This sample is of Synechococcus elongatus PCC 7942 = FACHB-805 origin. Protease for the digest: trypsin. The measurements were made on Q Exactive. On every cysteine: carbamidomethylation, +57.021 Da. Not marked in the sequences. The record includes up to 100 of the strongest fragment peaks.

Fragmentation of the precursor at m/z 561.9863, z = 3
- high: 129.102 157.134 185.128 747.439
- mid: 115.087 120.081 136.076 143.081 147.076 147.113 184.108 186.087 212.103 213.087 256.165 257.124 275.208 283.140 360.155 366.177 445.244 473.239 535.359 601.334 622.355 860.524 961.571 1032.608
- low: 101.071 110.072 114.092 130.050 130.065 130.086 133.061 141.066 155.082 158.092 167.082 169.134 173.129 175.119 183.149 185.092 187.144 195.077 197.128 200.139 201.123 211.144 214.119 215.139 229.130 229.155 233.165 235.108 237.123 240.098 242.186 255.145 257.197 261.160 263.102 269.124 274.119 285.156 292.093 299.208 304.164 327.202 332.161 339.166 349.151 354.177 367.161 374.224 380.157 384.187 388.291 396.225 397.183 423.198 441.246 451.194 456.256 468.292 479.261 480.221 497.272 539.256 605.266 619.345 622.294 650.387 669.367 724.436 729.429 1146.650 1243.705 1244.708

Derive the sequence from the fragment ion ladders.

Converting the precursor at m/z 561.9863 (3+) to neutral mass gives 1682.937 Da.

y series | from C-terminus | start H2O + H+ (19.018):
y1 147.113: +128.095 = K
y2 275.208: +128.095 = K
y3 388.291: +113.083 = L/I
y4 535.359: +147.068 = F
y5 650.387: +115.028 = D
y6 747.439: +97.052 = P
y7 860.524: +113.085 = L/I
y8 961.571: +101.047 = T
y9 1032.608: +71.037 = A
y10 1146.650: +114.042 = N
y11 1243.705: +97.055 = P
Subtract the last y ion from the whole peptide (MH+): 440.24 = a gap of unknown composition

Beginning at a proton (1.007), read the b ions from the N-terminus:
b2 185.128: +184.121 = a gap that could be A + L/I
b3 256.165: +71.037 = A
b4 327.202: +71.037 = A
b5 441.246: +114.044 = N

Result: {184.121}AANPNATLPDFLKK, incomplete where a mass is shown. L is written for L/I.

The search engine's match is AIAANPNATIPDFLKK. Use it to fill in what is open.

184.121: AI, 184.121 by calculation
Whole peptide: calculated 1682.936 Da, measured 1682.937.

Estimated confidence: 99%
Identified fragments:
115.087,internal AA-CO
120.081,immonium F
129.102,y1-H2O
130.086,y1-NH3
143.081,internal AA
147.113,y1
157.134,a2
158.092,internal AN-CO
183.149,internal IP-CO
184.108,internal NP-CO
185.092,internal PD-CO
185.128,b2
186.087,internal AN
187.144,internal TI-CO
197.128,internal TI-H2O
211.144,internal IP
212.103,internal NP
213.087,internal PD
215.139,internal TI
233.165,internal FL-CO
235.108,internal DF-CO
242.186,internal LK
256.165,b3
257.124,internal AAN
257.197,y2-H2O
261.160,internal FL
263.102,internal DF
275.208,y2
283.140,internal ANP
299.208,a4
327.202,b4
354.177,internal AANP
360.155,internal PDF
374.224,y6(2+)
384.187,internal PNAT
388.291,y3
397.183,internal ANPN
441.246,b5
473.239,internal IPDF
497.272,internal PNATI
535.359,y4
601.334,internal PDFLK
622.355,y11(2+)
650.387,y5
729.429,y6-H2O
747.439,y6
860.524,y7
961.571,y8
1032.608,y9
1146.650,y10
1243.705,y11
1244.708,y11 isotope